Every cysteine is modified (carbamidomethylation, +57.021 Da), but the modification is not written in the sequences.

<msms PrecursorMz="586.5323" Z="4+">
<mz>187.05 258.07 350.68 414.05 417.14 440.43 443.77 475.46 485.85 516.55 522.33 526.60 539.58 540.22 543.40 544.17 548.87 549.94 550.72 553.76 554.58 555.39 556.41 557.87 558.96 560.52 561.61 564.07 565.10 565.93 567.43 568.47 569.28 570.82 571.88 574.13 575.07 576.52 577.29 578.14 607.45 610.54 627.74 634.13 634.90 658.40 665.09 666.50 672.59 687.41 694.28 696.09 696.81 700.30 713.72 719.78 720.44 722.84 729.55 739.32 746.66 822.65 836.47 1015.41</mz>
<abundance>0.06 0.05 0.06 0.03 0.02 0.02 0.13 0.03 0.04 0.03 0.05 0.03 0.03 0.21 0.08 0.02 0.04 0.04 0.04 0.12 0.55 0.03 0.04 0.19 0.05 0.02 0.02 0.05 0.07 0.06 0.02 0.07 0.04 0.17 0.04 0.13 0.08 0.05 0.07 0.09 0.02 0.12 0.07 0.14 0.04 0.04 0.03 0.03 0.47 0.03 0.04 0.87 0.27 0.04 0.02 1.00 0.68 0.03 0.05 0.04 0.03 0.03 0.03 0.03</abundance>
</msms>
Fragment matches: {"719.78": "y23^3", "696.09": "y22^3", "672.59": "y21^3", "634.13": "y20^3", "443.77": "y14^3", "610.54": "y19^3", "543.40": "y12^2", "187.05": "b2", "258.07": "b3", "700.30": "y8", "687.41": "b14^2", "1015.41": "b11", "665.09": "y14^2", "607.45": "y13^2", "417.14": "y5"}
Sequences that fit:
1. DAAADAGEAKDDKDAAKPADGAAAK (confident)
Mods: none | Chemical formula: C95H155N29O40 | Calculated monoisotopic mass: 2342.0986 Da | Mass error: +0.6 ppm | Share of listed intensity explained: 43% | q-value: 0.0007 | Organism: Chlamydomonas reinhardtii | Precursor neutral mass: 2342.100 Da

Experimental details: The analysed material came from Chlamydomonas reinhardtii. Sample conditions: run type: fraction series; strain: UTEX 2337 (cell wall-less); material: whole cells; extract: nuclear extract (CelLytic PN kit); method: size exclusion fractionation (BioSep-SEC-s4000), Orbitrap Fusion; fraction: 14. Proteins were proteolysed with trypsin. Fragments were measured at unit resolution, so match them within 0.5 m/z.